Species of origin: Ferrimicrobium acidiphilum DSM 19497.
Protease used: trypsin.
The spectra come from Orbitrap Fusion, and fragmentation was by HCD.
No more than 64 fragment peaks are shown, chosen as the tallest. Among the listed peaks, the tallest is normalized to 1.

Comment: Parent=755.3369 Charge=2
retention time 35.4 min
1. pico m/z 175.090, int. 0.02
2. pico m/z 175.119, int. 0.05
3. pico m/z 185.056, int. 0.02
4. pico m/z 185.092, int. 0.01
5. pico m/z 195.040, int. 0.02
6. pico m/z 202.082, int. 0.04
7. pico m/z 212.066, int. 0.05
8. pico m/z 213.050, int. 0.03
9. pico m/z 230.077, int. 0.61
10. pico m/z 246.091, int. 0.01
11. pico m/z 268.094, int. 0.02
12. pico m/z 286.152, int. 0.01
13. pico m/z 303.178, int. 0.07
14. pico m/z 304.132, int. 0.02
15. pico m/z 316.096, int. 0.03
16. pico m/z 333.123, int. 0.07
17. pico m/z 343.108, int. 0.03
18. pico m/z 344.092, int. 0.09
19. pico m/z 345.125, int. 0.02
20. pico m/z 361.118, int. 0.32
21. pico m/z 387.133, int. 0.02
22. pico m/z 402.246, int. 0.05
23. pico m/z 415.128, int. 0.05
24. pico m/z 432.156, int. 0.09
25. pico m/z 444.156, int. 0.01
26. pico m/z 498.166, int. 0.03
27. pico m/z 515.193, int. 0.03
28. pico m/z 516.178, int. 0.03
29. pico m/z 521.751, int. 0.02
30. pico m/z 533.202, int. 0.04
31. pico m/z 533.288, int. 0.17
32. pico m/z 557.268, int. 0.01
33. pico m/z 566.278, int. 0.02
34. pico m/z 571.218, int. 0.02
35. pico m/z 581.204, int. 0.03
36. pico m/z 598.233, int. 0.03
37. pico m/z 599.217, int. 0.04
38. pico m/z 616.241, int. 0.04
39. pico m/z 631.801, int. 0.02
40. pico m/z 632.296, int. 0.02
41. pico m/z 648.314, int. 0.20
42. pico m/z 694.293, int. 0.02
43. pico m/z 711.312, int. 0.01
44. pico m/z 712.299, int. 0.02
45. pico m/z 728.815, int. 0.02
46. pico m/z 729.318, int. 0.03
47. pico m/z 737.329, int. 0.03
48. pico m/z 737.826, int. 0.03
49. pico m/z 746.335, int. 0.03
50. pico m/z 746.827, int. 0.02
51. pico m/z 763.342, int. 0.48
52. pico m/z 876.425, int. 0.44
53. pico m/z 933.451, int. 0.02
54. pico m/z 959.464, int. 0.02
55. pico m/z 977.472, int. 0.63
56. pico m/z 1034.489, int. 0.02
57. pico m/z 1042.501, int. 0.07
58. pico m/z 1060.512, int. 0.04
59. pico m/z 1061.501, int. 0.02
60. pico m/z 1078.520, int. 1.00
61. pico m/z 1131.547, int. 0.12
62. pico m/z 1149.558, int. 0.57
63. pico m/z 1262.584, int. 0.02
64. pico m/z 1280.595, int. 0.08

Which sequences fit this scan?
DNMATTLDDMVQR
Posterior probability: 0.99

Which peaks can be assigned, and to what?
1078.520,y9
977.472,y8
230.077,b2
1149.558,y10
763.342,y6
876.425,y7
361.118,b3
648.314,y5
533.288,y4
1131.547,y10-H2O
432.156,b4
344.092,b3-NH3
1280.595,y11
303.178,y2
333.123,a3
402.246,y3
415.128,b4-NH3
175.119,y1
212.066,b2-H2O
533.202,b5
1060.512,y9-H2O
202.082,a2
616.241,b6-H2O
213.050,b2-NH3
516.178,b5-NH3
515.193,b5-H2O
746.335,parent-H2O^2
729.318,b7-H2O
343.108,b3-H2O
959.464,y8-H2O
1061.501,y9-NH3
1262.584,y11-H2O
304.132,int MAT
746.827,parent-NH3^2
566.278,y10-H2O^2
631.801,y11-H2O^2
246.091,int NM
286.152,y2-NH3